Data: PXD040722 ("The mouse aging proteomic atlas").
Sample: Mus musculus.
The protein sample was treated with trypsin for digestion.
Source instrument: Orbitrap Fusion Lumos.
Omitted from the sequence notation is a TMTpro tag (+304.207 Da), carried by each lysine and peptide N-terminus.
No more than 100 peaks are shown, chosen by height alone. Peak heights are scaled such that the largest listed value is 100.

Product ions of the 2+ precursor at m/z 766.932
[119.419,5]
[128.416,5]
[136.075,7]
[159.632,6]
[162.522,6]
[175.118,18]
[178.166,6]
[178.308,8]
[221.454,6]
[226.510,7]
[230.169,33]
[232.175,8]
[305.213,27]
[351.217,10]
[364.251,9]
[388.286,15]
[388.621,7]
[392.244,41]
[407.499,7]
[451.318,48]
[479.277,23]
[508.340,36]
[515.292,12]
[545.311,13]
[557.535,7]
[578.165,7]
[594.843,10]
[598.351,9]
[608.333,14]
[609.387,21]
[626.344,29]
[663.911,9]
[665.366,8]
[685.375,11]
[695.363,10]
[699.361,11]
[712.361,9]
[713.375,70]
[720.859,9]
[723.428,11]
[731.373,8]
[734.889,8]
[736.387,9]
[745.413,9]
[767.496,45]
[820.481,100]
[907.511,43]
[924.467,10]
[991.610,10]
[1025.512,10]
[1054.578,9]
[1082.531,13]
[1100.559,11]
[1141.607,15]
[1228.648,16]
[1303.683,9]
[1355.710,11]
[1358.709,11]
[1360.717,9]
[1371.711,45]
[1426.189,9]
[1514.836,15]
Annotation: y5 820.48; b4 713.38; y1 451.32; y6 907.51; b1 392.24; y2 508.34; b3 626.34; tag ion 305.21; b2 479.28; y3 609.39; y8 1141.61; b3-H2O 608.33; b8 1082.53; y4 723.43; b7 1025.51; b6 924.47; b4-H2O 695.36; y7 1054.58; a1 364.25; a3 598.35
First choice: SSFSPNTGK
Estimated confidence: confident, 99%
Modified residues: only the fixed ones; Chemical formula: C55[13C]14H111N13[15N]4O21; Bond coverage: 8 of 8; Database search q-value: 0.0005; Organism: Mus musculus; Precursor neutral mass: 1531.849 Da; Peptide ends: one end was not made by the enzyme